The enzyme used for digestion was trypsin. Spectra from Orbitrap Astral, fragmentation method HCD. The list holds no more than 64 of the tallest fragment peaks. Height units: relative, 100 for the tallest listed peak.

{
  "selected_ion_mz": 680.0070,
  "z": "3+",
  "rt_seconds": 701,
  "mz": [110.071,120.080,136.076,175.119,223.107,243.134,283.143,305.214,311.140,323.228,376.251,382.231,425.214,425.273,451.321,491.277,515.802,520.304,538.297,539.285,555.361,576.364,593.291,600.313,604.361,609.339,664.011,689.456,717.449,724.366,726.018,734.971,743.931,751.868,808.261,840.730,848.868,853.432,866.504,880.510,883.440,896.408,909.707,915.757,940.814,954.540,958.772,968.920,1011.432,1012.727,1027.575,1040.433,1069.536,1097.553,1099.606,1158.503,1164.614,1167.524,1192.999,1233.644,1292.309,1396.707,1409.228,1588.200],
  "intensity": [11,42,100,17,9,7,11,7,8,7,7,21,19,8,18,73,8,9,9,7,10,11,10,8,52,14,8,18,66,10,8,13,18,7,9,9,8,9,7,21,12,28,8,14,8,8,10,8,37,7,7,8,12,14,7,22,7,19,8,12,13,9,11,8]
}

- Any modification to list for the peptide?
  Yes, it is modified: a TMTpro tag on the N-terminus.

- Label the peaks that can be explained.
  y1 +R	175.12
y3 +SY	425.21
y4 +I	538.30
y5 +A	609.34
y6 +D	724.37
y8 +GD	896.41
y9 +D	1011.43
y10 +F	1158.50
b1 +[TMTpro]-A	376.25
b2 +D	491.28
b3 +I	604.36
b4 +L	717.45
b5 +Y	880.51
b6 +F	1027.58
a3	576.36
int(YF-CO)	283.14
int(YF)	311.14
imm(F)	120.08
imm(Y)	136.08
whole tag	305.21

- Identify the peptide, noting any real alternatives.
  [TMTpro]-ADILYFDGDDAISYR
Est. probability: 99%

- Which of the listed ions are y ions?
  y1, y3, y4, y5, y6, y8, y9 and y10.

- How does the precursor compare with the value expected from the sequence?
  Theory gives m/z 680.0078; the error is then -1.2 ppm.

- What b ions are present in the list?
  b1, b2, b3, b4, b5 and b6.